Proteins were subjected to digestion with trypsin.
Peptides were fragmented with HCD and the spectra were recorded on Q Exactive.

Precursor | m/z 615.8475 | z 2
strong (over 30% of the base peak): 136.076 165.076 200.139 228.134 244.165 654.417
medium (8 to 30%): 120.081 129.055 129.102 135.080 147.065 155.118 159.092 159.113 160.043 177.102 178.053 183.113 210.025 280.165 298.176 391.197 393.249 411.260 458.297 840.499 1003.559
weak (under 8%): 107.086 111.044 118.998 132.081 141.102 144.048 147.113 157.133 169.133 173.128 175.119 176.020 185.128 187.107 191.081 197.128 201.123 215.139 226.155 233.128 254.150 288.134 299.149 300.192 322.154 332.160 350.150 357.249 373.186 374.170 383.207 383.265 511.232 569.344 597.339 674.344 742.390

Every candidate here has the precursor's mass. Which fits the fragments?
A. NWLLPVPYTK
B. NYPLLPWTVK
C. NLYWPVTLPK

Best fit: C

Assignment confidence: confident, 99%
Fragment annotation: {"y1-H2O": 129.102, "imm Y": 136.076, "y1": 147.113, "imm W": 159.092, "int(PV-CO)": 169.133, "int(VT-CO)": 173.128, "int(VT-H2O)": 183.113, "int(PV)": 197.128, "a2": 200.139, "int(VT)": 201.123, "int(TL)": 215.139, "y2-H2O": 226.155, "b2": 228.134, "y2": 244.165, "int(PVT-H2O)": 280.165, "int(PVT)": 298.176, "int(YW-CO)": 322.154, "int(YW)": 350.150, "y3": 357.249, "b3-H2O": 373.186, "b3-NH3": 374.170, "int(WPV)": 383.207, "b3": 391.197, "int(PVTL)": 411.260, "y4": 458.297, "y6": 654.417, "y7": 840.499, "y8": 1003.559}